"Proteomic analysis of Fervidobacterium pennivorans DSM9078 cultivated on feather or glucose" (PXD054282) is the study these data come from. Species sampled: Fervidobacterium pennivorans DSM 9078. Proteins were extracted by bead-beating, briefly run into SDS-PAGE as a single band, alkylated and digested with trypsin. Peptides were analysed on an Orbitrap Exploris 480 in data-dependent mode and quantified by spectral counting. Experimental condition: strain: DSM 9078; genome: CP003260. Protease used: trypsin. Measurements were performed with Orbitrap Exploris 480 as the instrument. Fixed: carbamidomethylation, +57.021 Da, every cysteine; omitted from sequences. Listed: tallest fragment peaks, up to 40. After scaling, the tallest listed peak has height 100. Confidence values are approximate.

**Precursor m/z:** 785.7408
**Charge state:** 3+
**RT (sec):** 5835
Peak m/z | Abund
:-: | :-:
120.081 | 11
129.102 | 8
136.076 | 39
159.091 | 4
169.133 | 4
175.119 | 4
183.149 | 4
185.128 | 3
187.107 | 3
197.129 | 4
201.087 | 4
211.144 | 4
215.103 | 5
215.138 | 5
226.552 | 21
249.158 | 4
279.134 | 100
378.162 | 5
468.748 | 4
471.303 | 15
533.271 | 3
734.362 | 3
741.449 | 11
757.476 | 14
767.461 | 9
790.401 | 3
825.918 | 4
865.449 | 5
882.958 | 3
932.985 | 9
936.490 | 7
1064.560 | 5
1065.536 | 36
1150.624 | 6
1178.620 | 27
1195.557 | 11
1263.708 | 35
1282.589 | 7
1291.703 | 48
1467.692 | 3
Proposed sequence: VDYITLAIALSPYKDSDEVSR
Est. probability: 90%
Modified residues: none | Molecular formula: C105H167N25O36 | Precursor mass error: +0.0 ppm | Bonds covered: 8 of 20 | Protein: ABC-type dipeptide/oligopeptide/nickel transport system, permease component (Ferpe_1460, H9UDD6) | Protein's organism: Fervidobacterium pennivorans
Ion assignments: y1 = 175.119, y10 = 1195.557, y11 = 1282.589, y14++ = 790.401, y15++ = 825.918, y17++ = 932.985, b2 = 215.103, b3 = 378.162, a2 = 187.107, Imm-Y = 136.076